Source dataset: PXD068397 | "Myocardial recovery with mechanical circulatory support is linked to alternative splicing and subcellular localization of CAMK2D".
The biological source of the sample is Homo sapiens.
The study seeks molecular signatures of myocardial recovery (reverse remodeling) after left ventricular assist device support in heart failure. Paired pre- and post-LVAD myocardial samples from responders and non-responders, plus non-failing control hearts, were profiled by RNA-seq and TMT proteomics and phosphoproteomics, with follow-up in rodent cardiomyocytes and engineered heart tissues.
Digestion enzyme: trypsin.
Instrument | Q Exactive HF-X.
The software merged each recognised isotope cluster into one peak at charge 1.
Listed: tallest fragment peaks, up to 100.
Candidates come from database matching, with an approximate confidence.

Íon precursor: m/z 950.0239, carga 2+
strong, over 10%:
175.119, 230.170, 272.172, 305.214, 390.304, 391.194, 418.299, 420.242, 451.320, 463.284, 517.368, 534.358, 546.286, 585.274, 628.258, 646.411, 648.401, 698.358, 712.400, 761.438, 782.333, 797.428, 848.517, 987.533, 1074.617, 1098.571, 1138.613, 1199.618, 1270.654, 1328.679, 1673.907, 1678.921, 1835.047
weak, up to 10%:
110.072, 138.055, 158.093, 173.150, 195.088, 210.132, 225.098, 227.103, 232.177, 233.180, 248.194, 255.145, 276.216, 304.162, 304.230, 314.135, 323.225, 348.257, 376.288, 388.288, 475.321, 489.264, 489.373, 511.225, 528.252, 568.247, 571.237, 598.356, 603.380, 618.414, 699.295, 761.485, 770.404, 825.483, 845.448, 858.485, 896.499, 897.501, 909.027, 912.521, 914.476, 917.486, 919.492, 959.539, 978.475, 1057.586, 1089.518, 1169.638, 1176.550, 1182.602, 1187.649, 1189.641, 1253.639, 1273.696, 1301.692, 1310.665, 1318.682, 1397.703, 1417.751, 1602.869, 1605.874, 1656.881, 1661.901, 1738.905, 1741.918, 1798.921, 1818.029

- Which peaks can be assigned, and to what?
  305.214 (tag ion), 314.135 (internal PES), 390.304 (a1), 418.299 (b1), 451.320 (y1), 489.373 (a2), 517.368 (b2), 534.358 (y2-CH4SO), 598.356 (y2), 618.414 (a3), 646.411 (b3), 648.401 (y3-CH4SO), 712.400 (y3), 761.438 (b4), 761.485 (y4-CH4SO), 825.483 (y4), 848.517 (y5-CH4SO), 858.485 (b5), 912.521 (y5), 959.539 (a6), 987.533 (b6), 1074.617 (y7-CH4SO), 1138.613 (y7), 1169.638 (b8-H2O), 1187.649 (b8), 1189.641 (y8-CH4SO), 1253.639 (y8), 1273.696 (a9), 1301.692 (b9), 1318.682 (y9-CH4SO), 1417.751 (y10-CH4SO)

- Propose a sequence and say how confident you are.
  [+304.2071]-IVEDPESLNM[+15.9949]K[+304.2071]
Probability: 99%

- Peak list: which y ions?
  y1, y2, y3, y4, y5, y7 and y8.